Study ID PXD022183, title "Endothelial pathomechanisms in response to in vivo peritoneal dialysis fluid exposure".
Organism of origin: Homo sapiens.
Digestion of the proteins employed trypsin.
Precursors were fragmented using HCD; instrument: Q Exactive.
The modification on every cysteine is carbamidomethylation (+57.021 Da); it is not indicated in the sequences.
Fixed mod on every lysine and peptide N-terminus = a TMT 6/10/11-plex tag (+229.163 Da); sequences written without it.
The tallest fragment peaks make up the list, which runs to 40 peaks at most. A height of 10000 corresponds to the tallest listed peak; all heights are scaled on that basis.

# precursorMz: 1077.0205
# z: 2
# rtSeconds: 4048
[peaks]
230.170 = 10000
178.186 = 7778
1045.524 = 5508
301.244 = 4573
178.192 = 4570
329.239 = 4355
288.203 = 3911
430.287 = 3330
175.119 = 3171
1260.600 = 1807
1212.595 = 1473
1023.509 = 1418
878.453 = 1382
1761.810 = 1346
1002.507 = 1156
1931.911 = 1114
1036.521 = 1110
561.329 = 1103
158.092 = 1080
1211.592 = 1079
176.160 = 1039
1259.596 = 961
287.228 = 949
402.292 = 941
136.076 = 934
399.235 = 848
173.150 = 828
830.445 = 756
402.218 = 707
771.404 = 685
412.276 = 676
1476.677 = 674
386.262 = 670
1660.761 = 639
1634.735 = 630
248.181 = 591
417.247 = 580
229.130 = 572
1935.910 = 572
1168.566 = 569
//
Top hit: VTMTTDTSTSTAYM[Oxidation]ELR
Confidence: good, 85%
Next best: none close
Modified residues: oxidation on M14; Calculated monoisotopic mass: 2152.0231 Da; Precursor mass error: +1.6 ppm; Bond coverage: 7 of 16; Organism: Homo sapiens; Neutral mass: 2152.026 Da
Peak annotations:
  136.076 imm. Y
  158.092 y1-NH3
  175.119 y1
  230.170 intact tag
  288.203 y2
  301.244 a1
  329.239 b1
  399.235 y3-H2O
  402.292 a2
  412.276 b2-H2O
  417.247 y3
  430.287 b2
  561.329 b3
  878.453 b6
  1023.509 y9-CH4SO
  1211.592 y11-CH4SO
  1212.595 y11-CH4SO iso1